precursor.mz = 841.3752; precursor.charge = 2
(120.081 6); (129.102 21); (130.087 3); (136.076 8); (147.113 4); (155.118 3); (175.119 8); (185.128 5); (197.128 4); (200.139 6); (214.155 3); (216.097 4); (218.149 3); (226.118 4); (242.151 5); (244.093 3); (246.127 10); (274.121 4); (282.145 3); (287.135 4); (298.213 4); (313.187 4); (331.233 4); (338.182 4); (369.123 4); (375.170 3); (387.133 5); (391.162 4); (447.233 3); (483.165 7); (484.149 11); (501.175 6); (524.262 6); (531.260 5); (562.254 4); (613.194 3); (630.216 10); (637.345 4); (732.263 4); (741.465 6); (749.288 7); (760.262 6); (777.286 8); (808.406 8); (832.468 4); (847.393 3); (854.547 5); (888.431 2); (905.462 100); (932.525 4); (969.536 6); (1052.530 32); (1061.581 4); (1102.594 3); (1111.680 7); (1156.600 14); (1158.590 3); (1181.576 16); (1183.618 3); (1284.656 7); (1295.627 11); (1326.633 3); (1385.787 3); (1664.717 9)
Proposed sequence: C(pyrocam)DKNEFPGNLWYR [0.70]
Matched peaks: immonium F at 120.08, immonium Y at 136.08, y_1 at 175.12, int. NE-28 at 216.10, int. NE at 244.09, y_2 at 338.18, b_3-18 at 369.12, b_3 at 387.13, int. NEF at 391.16, b_4-18 at 483.17, b_4-17 at 484.15, b_4 at 501.18, y_3 at 524.26, b_5-17 at 613.19, b_5 at 630.22, y_4 at 637.35, a_6 at 749.29, b_6-17 at 760.26, b_6 at 777.29, y_6 at 808.41, y_7-17 at 888.43, y_7 at 905.46, y_8 at 1052.53, y_9 at 1181.58, y_10 at 1295.63

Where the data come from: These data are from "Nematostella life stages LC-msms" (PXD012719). The sample under study is from Nematostella vectensis. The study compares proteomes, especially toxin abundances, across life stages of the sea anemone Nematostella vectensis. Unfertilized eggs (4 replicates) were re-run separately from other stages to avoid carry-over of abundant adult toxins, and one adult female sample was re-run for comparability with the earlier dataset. Peptides were generated by digestion with trypsin. Spectra were acquired on Q Exactive. Multiply charged fragments may be listed at their singly charged m/z, since the data were charge-deconvoluted.